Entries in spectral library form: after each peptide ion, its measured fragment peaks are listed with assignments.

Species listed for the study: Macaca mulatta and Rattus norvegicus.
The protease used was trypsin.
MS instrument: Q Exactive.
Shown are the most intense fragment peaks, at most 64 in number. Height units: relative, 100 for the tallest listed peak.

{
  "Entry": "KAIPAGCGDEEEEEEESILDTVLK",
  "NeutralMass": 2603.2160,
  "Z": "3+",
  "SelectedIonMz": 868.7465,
  "mz": [197.164, 200.139, 201.123, 213.087, 217.082, 226.118, 231.097, 241.081, 259.092, 260.196, 285.228, 295.212, 296.191, 298.139, 310.103, 312.156, 313.223, 316.149, 328.112, 329.126, 330.165, 352.113, 359.264, 370.124, 388.134, 411.224, 429.234, 460.312, 481.313, 501.174, 542.320, 575.339, 630.217, 641.343, 665.280, 688.422, 690.437, 729.808, 742.455, 759.260, 794.323, 801.507, 813.388, 829.493, 888.304, 888.538, 942.432, 999.568, 1017.348, 1017.581, 1071.477, 1128.609, 1146.389, 1146.624, 1200.520, 1257.659, 1275.416, 1275.682, 1329.558, 1404.767, 1458.603, 1473.482, 1587.600, 1588.645],
  "i": [17, 8, 9, 9, 6, 7, 10, 47, 42, 32, 7, 26, 7, 10, 7, 10, 86, 6, 6, 7, 8, 9, 15, 17, 12, 11, 12, 35, 13, 20, 7, 60, 12, 13, 9, 100, 6, 6, 6, 19, 7, 41, 15, 11, 22, 84, 21, 11, 24, 59, 36, 10, 17, 42, 35, 8, 12, 25, 31, 9, 21, 8, 6, 6],
  "ion": ["", "b2", "int. SI", "", "int. ES", "int. PAG", "int. EE-CO", "int. EE-H2O", "int. EE", "y2", "a3", "b3-H2O", "", "int. DTV-H2O", "", "int. ESI-H2O", "b3", "int. DTV", "", "int. PAGC", "int. ESI", "", "y3", "int. EEE-H2O", "int. EEE", "", "int. SILD", "y4", "b5", "int. PAGCGD", "", "y5", "", "b7", "b13²⁺", "y6", "", "b14²⁺", "", "", "b15²⁺", "y7", "b9", "", "", "y8", "b10", "y9-H2O", "", "y9", "b11", "y10-H2O", "", "y10", "b12", "y11-H2O", "", "", "b13", "", "b14", "", "", ""]
}
Confidence in the match: high, 99%

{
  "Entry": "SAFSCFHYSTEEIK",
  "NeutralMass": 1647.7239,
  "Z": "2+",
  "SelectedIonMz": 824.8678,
  "mz": [120.081, 129.102, 130.086, 131.081, 136.075, 137.008, 143.118, 147.112, 159.076, 168.981, 169.133, 171.112, 175.118, 181.108, 183.148, 185.092, 197.127, 201.123, 209.103, 215.138, 217.080, 227.102, 233.094, 244.165, 246.155, 258.108, 260.196, 261.089, 284.123, 301.185, 306.145, 355.197, 413.166, 468.206, 475.261, 574.327, 617.318, 622.352, 706.365, 709.385, 745.833, 752.308, 768.411, 780.304, 782.455, 790.884, 839.445, 869.432, 910.484, 943.386, 1006.489, 1007.473, 1012.579, 1039.522, 1154.552, 1168.456, 1170.657, 1256.562, 1283.601, 1343.576, 1366.762, 1367.785, 1389.524, 1390.545],
  "i": [100, 99, 38, 24, 20, 30, 17, 70, 18, 22, 8, 8, 22, 36, 9, 8, 9, 18, 67, 8, 8, 23, 17, 10, 8, 8, 38, 53, 9, 9, 16, 22, 17, 9, 24, 8, 9, 20, 33, 18, 10, 24, 31, 10, 16, 23, 27, 39, 18, 20, 22, 17, 34, 23, 27, 9, 8, 18, 27, 17, 18, 31, 30, 10],
  "ion": ["imm. F", "y1-H2O", "y1-NH3", "a2", "imm. Y", "", "", "y1", "b2", "", "", "", "", "", "", "", "", "", "", "", "", "", "", "", "", "", "y2", "", "", "", "b3", "", "", "", "", "", "", "", "y6", "", "y12²⁺", "", "", "b7", "", "", "", "y7", "", "b8", "y8", "", "", "", "", "", "", "y10", "", "y11", "", "", "b12", ""]
}
Confidence in the match: high, 99%